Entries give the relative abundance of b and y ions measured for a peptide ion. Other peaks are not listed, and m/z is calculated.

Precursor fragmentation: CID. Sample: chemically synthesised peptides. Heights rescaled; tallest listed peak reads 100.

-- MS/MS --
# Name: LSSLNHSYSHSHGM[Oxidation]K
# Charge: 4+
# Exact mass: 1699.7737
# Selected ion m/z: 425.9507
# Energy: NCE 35
| m/z | Intensity | annotation |
| ---: | ---: | ---: |
| 147.1128 | 1 | y1 |
| 147.5777 | 1 | y2++ |
| 176.0885 | 1 | y3++ |
| 192.4250 | 1 | y5+++ |
| 201.1234 | 10 | b2 |
| 238.1114 | 1 | y6+++ |
| 244.6179 | 1 | y4++ |
| 267.1220 | 1 | y7+++ |
| 288.1339 | 2 | y5++ |
| 288.1554 | 2 | b3 |
| 294.1482 | 1 | y2 |
| 326.6743 | 7 | b6++ |
| 350.4872 | 1 | y9+++ |
| 351.1697 | 1 | y3 |
| 376.1807 | 6 | b10+++ |
| 396.1735 | 5 | y10+++ |
| 400.1794 | 4 | y7++ |
| 401.2395 | 3 | b4 |
| 434.1878 | 3 | y11+++ |
| 471.8824 | 3 | y12+++ |
| 481.7111 | 40 | y8++ |
| 488.2286 | 3 | y4 |
| 495.2380 | 28 | b9++ |
| 500.8931 | 100 | y13+++ |
| 515.2824 | 2 | b5 |
| 518.8967 | 3 | b14+++ |
| 525.2271 | 7 | y9++ |
| 529.9038 | 88 | y14+++ |
| 575.2606 | 1 | y5 |
| 593.7565 | 1 | y10++ |
| 650.7780 | 2 | y11++ |
| 652.3413 | 1 | b6 |
| 704.3237 | 1 | b13++ |
| 712.3195 | 1 | y6 |
| 902.4366 | 1 | b8 |

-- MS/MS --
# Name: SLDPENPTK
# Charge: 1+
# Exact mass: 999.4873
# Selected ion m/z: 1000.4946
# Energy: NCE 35
| m/z | Intensity | annotation |
| ---: | ---: | ---: |
| 316.1503 | 1 | b3 |
| 345.2133 | 7 | y3 |
| 413.2031 | 1 | b4 |
| 459.2562 | 12 | y4 |
| 542.2457 | 1 | b5 |
| 588.2988 | 1 | y5 |
| 656.2886 | 6 | b6 |
| 685.3515 | 100 | y6 |
| 753.3414 | 1 | b7 |
| 800.3785 | 5 | y7 |
| 854.3890 | 2 | b8 |
| 913.4625 | 1 | y8 |

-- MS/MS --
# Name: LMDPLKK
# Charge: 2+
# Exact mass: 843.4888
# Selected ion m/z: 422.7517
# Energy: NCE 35
| m/z | Intensity | annotation |
| ---: | ---: | ---: |
| 147.1128 | 4 | y1 |
| 243.1759 | 1 | y4++ |
| 245.1318 | 22 | b2 |
| 275.2078 | 2 | y2 |
| 300.6894 | 2 | y5++ |
| 349.6989 | 1 | b6++ |
| 360.1588 | 34 | b3 |
| 366.2097 | 7 | y6++ |
| 388.2918 | 1 | y3 |
| 457.2115 | 1 | b4 |
| 485.3446 | 60 | y4 |
| 570.2956 | 4 | b5 |
| 600.3715 | 100 | y5 |
| 698.3906 | 3 | b6 |
| 731.4120 | 26 | y6 |

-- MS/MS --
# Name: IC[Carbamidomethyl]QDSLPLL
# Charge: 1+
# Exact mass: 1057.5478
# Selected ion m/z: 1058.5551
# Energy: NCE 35
| m/z | Intensity | annotation |
| ---: | ---: | ---: |
| 342.2387 | 2 | y3 |
| 402.1806 | 3 | b3 |
| 455.3228 | 3 | y4 |
| 517.2075 | 6 | b4 |
| 542.3548 | 1 | y5 |
| 604.2396 | 10 | b5 |
| 657.3818 | 1 | y6 |
| 717.3236 | 100 | b6 |
| 785.4404 | 3 | y7 |
| 814.3763 | 4 | b7 |
| 927.4604 | 34 | b8 |
| 945.4710 | 23 | y8 |

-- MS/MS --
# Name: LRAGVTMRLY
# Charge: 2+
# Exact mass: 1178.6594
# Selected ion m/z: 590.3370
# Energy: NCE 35
| m/z | Intensity | annotation |
| ---: | ---: | ---: |
| 182.0812 | 12 | y1 |
| 249.1634 | 1 | b5++ |
| 270.1924 | 8 | b2 |
| 295.1652 | 3 | y2 |
| 299.6872 | 1 | b6++ |
| 341.2296 | 16 | b3 |
| 342.1809 | 86 | y5++ |
| 365.2074 | 50 | b7++ |
| 420.2258 | 4 | y7++ |
| 443.2580 | 53 | b8++ |
| 451.2664 | 12 | y3 |
| 497.3195 | 7 | b5 |
| 499.8000 | 100 | b9++ |
| 533.7949 | 10 | y9++ |
| 582.3068 | 38 | y4 |
| 598.3671 | 4 | b6 |
| 683.3545 | 11 | y5 |
| 729.4076 | 8 | b7 |
| 782.4229 | 4 | y6 |
| 839.4444 | 28 | y7 |
| 885.5087 | 1 | b8 |
| 910.4815 | 46 | y8 |
| 998.5928 | 22 | b9 |

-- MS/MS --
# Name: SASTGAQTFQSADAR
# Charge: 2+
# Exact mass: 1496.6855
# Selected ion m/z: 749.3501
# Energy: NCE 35
| m/z | Intensity | annotation |
| ---: | ---: | ---: |
| 246.1084 | 22 | b3 |
| 246.1561 | 22 | y2 |
| 347.1561 | 4 | b4 |
| 361.1830 | 29 | y3 |
| 397.6932 | 1 | y7++ |
| 404.1776 | 6 | b5 |
| 432.2201 | 18 | y4 |
| 448.2170 | 3 | y8++ |
| 475.2147 | 10 | b6 |
| 512.2463 | 8 | y9++ |
| 519.2521 | 100 | y5 |
| 547.7649 | 5 | y10++ |
| 603.2733 | 25 | b7 |
| 626.7994 | 56 | y12++ |
| 647.3107 | 59 | y6 |
| 670.3155 | 66 | y13++ |
| 704.3210 | 43 | b8 |
| 794.3792 | 75 | y7 |
| 851.3893 | 15 | b9 |
| 895.4268 | 75 | y8 |
| 979.4479 | 28 | b10 |
| 1023.4854 | 76 | y9 |
| 1066.4800 | 14 | b11 |
| 1094.5225 | 27 | y10 |
| 1137.5171 | 11 | b12 |
| 1151.5439 | 39 | y11 |
| 1252.5441 | 22 | b13 |
| 1252.5917 | 22 | y12 |
| 1323.5812 | 10 | b14 |
| 1339.6237 | 2 | y13 |

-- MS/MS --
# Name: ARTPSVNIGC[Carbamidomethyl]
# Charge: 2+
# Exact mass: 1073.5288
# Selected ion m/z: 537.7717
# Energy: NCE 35
| m/z | Intensity | annotation |
| ---: | ---: | ---: |
| 179.0485 | 26 | y1 |
| 228.1455 | 6 | b2 |
| 236.0699 | 57 | y2 |
| 257.1426 | 1 | b5++ |
| 306.6768 | 1 | b6++ |
| 329.1932 | 15 | b3 |
| 349.1540 | 19 | y3 |
| 363.6983 | 1 | b7++ |
| 420.2403 | 6 | b8++ |
| 426.2459 | 1 | b4 |
| 448.7511 | 9 | b9++ |
| 463.1969 | 30 | y4 |
| 502.2531 | 6 | y9++ |
| 513.2780 | 7 | b5 |
| 562.2654 | 5 | y5 |
| 612.3464 | 33 | b6 |
| 649.2974 | 1 | y6 |
| 726.3893 | 32 | b7 |
| 746.3502 | 16 | y7 |
| 839.4734 | 100 | b8 |
| 847.3978 | 8 | y8 |
| 896.4948 | 45 | b9 |

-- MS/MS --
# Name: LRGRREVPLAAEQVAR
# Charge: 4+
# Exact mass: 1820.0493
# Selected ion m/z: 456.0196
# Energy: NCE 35
| m/z | Intensity | annotation |
| ---: | ---: | ---: |
| 173.1159 | 4 | y3++ |
| 175.1190 | 14 | y1 |
| 213.8102 | 1 | b5+++ |
| 237.1452 | 4 | y4++ |
| 242.1611 | 1 | b4++ |
| 246.1561 | 39 | y2 |
| 256.8244 | 5 | b6+++ |
| 270.1924 | 1 | b2 |
| 289.8472 | 3 | b7+++ |
| 301.6665 | 4 | y5++ |
| 320.2117 | 15 | b5++ |
| 322.1982 | 1 | b8+++ |
| 327.2139 | 1 | b3 |
| 337.1850 | 11 | y6++ |
| 345.2245 | 69 | y3 |
| 372.7036 | 2 | y7++ |
| 383.5719 | 2 | b10+++ |
| 429.2456 | 1 | y8++ |
| 434.2672 | 6 | b7++ |
| 446.9211 | 1 | y12+++ |
| 450.2651 | 1 | b12+++ |
| 473.2831 | 88 | y4 |
| 477.7720 | 6 | y9++ |
| 482.7936 | 1 | b8++ |
| 517.9620 | 4 | y14+++ |
| 539.3356 | 27 | b9++ |
| 549.6531 | 9 | b15+++ |
| 574.8542 | 100 | b10++ |
| 602.3256 | 60 | y5 |
| 610.3727 | 60 | b11++ |
| 639.4161 | 2 | b5 |
| 673.3628 | 20 | y6 |
| 674.8940 | 31 | b12++ |
| 738.9233 | 32 | b13++ |
| 744.3999 | 7 | y7 |
| 768.4587 | 1 | b6 |
| 788.4575 | 1 | b14++ |
| 823.9761 | 1 | b15++ |
| 857.4839 | 1 | y8 |
| 867.5272 | 1 | b7 |
| 954.5367 | 1 | y9 |
| 1053.6051 | 1 | y10 |

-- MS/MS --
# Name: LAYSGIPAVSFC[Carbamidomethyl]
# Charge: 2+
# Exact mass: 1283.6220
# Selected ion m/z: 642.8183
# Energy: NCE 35
| m/z | Intensity | annotation |
| ---: | ---: | ---: |
| 326.1169 | 2 | y2 |
| 413.1489 | 11 | y3 |
| 435.2238 | 1 | b4 |
| 492.2453 | 1 | b5 |
| 512.2173 | 3 | y4 |
| 583.2545 | 2 | y5 |
| 605.3293 | 79 | b6 |
| 680.3073 | 100 | y6 |
| 702.3821 | 1 | b7 |
| 773.4192 | 3 | b8 |
| 793.3913 | 1 | y7 |
| 850.4128 | 1 | y8 |
| 872.4876 | 21 | b9 |
| 937.4448 | 1 | y9 |
| 959.5197 | 2 | b10 |
| 1106.5880 | 2 | b11 |

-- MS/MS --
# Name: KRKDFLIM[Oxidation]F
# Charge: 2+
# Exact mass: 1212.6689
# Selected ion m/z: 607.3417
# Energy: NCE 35
| m/z | Intensity | annotation |
| ---: | ---: | ---: |
| 166.0863 | 1 | y1 |
| 285.2033 | 4 | b2 |
| 313.1216 | 40 | y2 |
| 338.2005 | 1 | b5++ |
| 394.7425 | 6 | b6++ |
| 413.2983 | 11 | b3 |
| 426.2057 | 12 | y3 |
| 451.2845 | 60 | b7++ |
| 465.2437 | 1 | y7++ |
| 524.8022 | 100 | b8++ |
| 528.3253 | 32 | b4 |
| 539.2898 | 5 | y4 |
| 543.2943 | 11 | y8++ |
| 675.3937 | 11 | b5 |
| 686.3582 | 11 | y5 |
| 788.4777 | 38 | b6 |
| 801.3851 | 1 | y6 |
| 901.5618 | 95 | b7 |
| 929.4801 | 5 | y7 |
| 1048.5972 | 1 | b8 |
| 1085.5812 | 2 | y8 |

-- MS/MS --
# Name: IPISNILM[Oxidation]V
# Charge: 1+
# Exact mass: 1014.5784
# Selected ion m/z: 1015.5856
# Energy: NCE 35
| m/z | Intensity | annotation |
| ---: | ---: | ---: |
| 324.2282 | 3 | b3 |
| 378.2057 | 8 | y3 |
| 411.2602 | 6 | b4 |
| 491.2898 | 3 | y4 |
| 525.3031 | 51 | b5 |
| 605.3327 | 5 | y5 |
| 638.3872 | 100 | b6 |
| 692.3647 | 14 | y6 |
| 751.4713 | 46 | b7 |
| 805.4488 | 3 | y7 |
| 898.5067 | 43 | b8 |
| 902.5016 | 21 | y8 |

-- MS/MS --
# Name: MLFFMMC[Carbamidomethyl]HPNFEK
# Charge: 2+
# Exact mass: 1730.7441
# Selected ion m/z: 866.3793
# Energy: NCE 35
| m/z | Intensity | annotation |
| ---: | ---: | ---: |
| 245.1318 | 1 | b2 |
| 276.1554 | 3 | y2 |
| 386.1928 | 1 | y6++ |
| 392.2002 | 15 | b3 |
| 423.2238 | 8 | y3 |
| 466.2082 | 1 | y7++ |
| 531.7284 | 2 | y8++ |
| 537.2667 | 10 | y4 |
| 539.2687 | 10 | b4 |
| 597.2487 | 15 | y9++ |
| 598.2496 | 2 | b9++ |
| 634.3195 | 89 | y5 |
| 655.2711 | 4 | b10++ |
| 670.3091 | 34 | b5 |
| 670.7828 | 34 | y10++ |
| 728.8053 | 5 | b11++ |
| 744.3171 | 100 | y11++ |
| 771.3784 | 35 | y6 |
| 793.3266 | 7 | b12++ |
| 800.8591 | 34 | y12++ |
| 801.3496 | 34 | b6 |
| 931.4091 | 48 | y7 |
| 961.3802 | 11 | b7 |
| 1062.4496 | 68 | y8 |
| 1098.4392 | 52 | b8 |
| 1193.4900 | 54 | y9 |
| 1195.4919 | 6 | b9 |
| 1309.5349 | 8 | b10 |
| 1340.5585 | 33 | y10 |
| 1456.6033 | 10 | b11 |
| 1487.6268 | 12 | y11 |
| 1585.6459 | 17 | b12 |
| 1600.7109 | 1 | y12 |

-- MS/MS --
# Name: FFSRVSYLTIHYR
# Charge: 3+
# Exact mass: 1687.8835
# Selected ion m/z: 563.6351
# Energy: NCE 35
| m/z | Intensity | annotation |
| ---: | ---: | ---: |
| 175.1190 | 4 | y1 |
| 238.1242 | 22 | y3++ |
| 294.6663 | 10 | y4++ |
| 295.1441 | 8 | b2 |
| 319.1765 | 1 | b5++ |
| 338.1823 | 33 | y2 |
| 345.1901 | 16 | y5++ |
| 382.1761 | 1 | b3 |
| 401.7321 | 17 | y6++ |
| 444.2242 | 8 | b7++ |
| 475.2412 | 78 | y3 |
| 483.2638 | 7 | y7++ |
| 500.7662 | 8 | b8++ |
| 526.7798 | 8 | y8++ |
| 538.2772 | 18 | b4 |
| 551.2900 | 35 | b9++ |
| 576.3140 | 2 | y9++ |
| 588.3253 | 48 | y4 |
| 637.3456 | 6 | b5 |
| 654.3646 | 9 | y10++ |
| 676.3615 | 14 | b11++ |
| 689.3729 | 100 | y5 |
| 697.8806 | 57 | y11++ |
| 724.3777 | 13 | b6 |
| 757.8932 | 14 | b12++ |
| 771.4148 | 42 | y12++ |
| 802.4570 | 12 | y6 |
| 887.4410 | 32 | b7 |
| 965.5203 | 2 | y7 |
| 1000.5251 | 18 | b8 |
| 1052.5524 | 1 | y8 |
| 1101.5728 | 14 | b9 |
| 1214.6569 | 5 | b10 |

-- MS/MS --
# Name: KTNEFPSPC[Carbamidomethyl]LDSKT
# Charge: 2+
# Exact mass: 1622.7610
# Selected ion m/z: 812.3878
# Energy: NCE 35
| m/z | Intensity | annotation |
| ---: | ---: | ---: |
| 230.1499 | 1 | b2 |
| 248.1605 | 2 | y2 |
| 335.1925 | 17 | y3 |
| 344.1928 | 1 | b3 |
| 450.2195 | 7 | y4 |
| 451.2243 | 1 | b8++ |
| 454.2131 | 1 | y8++ |
| 473.2354 | 9 | b4 |
| 502.7395 | 2 | y9++ |
| 531.2397 | 1 | b9++ |
| 563.3035 | 5 | y5 |
| 576.2737 | 2 | y10++ |
| 587.7817 | 2 | b10++ |
| 620.3038 | 43 | b5 |
| 645.2952 | 1 | b11++ |
| 688.8112 | 5 | b12++ |
| 697.8165 | 1 | y12++ |
| 717.3566 | 9 | b6 |
| 723.3342 | 4 | y6 |
| 748.3403 | 7 | y13++ |
| 752.8586 | 32 | b13++ |
| 804.3887 | 55 | b7 |
| 820.3869 | 15 | y7 |
| 901.4414 | 2 | b8 |
| 907.4189 | 9 | y8 |
| 1004.4717 | 100 | y9 |
| 1061.4720 | 10 | b9 |
| 1151.5402 | 35 | y10 |
| 1174.5562 | 21 | b10 |
| 1280.5828 | 5 | y11 |
| 1289.5830 | 62 | b11 |
| 1376.6151 | 23 | b12 |
| 1394.6256 | 10 | y12 |
| 1495.6733 | 12 | y13 |